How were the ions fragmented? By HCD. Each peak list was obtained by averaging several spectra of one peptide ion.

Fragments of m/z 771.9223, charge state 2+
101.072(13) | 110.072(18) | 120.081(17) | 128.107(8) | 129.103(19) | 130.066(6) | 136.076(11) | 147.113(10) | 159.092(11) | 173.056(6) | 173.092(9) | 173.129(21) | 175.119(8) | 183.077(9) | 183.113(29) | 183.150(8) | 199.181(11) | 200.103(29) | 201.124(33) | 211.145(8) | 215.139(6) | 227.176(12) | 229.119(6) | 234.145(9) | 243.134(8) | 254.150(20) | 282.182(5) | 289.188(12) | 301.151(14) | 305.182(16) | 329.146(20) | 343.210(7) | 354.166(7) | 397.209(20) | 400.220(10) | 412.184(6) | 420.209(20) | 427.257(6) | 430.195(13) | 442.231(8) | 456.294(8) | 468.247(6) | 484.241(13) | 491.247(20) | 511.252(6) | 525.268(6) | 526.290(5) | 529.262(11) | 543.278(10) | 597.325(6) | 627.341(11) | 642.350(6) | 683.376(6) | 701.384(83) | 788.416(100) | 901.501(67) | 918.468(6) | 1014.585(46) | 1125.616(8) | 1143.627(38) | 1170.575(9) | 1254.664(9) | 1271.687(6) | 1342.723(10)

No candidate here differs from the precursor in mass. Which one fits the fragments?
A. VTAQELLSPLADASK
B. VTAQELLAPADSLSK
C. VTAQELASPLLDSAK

A
Counting the matched b and y ions gives 16 for A, 12 for B and 12 for C.

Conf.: 0.99
Annotated peaks:
imm Q	101.072
y(1)-H2O	129.103
y(1)	147.113
int. TA	173.092
a(2)	173.129
b(2)-H2O	183.113
int. PL-CO	183.150
int. LL-CO	199.181
int. AQ	200.103
b(2)	201.124
int. PL	211.145
int. EL-CO	215.139
int. LL	227.176
y(2)	234.145
int. EL	243.134
b(3)-H2O	254.150
int. PLA	282.182
int. TAQ	301.151
y(3)	305.182
int. AQE	329.146
int. PLAD	397.209
b(4)	400.220
y(4)	420.209
int. TAQE	430.195
int. AQEL	442.231
int. PLADA	468.247
y(5)	491.247
b(5)-H2O	511.252
b(5)	529.262
y(12)-H2O++	627.341
b(6)	642.350
y(7)-H2O	683.376
y(7)	701.384
y(8)	788.416
y(9)	901.501
y(10)	1014.585
y(11)-H2O	1125.616
y(11)	1143.627
y(12)-NH3	1254.664
y(12)	1271.687
y(13)	1342.723